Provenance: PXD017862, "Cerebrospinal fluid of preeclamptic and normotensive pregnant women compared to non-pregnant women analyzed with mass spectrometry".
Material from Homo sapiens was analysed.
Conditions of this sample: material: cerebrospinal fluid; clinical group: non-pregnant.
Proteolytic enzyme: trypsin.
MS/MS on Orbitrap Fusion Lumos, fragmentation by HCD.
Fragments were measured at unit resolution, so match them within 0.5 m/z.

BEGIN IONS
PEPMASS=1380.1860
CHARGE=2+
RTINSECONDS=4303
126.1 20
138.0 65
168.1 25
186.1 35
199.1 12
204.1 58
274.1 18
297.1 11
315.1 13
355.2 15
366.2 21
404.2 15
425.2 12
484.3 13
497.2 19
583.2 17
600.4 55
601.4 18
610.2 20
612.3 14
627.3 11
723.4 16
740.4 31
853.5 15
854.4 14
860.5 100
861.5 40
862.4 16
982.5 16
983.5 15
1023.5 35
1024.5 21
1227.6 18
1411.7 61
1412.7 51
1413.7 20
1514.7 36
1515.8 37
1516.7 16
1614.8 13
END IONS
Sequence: AANGSLRALQATVGNSYKCNAEEHVR (0.60)
Measured neutral mass: 2758.357 Da
Peak identities:
mz,ion
274.1,y2
740.4,y6
982.5,b10
627.3,b13^2
297.1,b4-17
497.2,b6-17
723.4,b8-18 or y6-17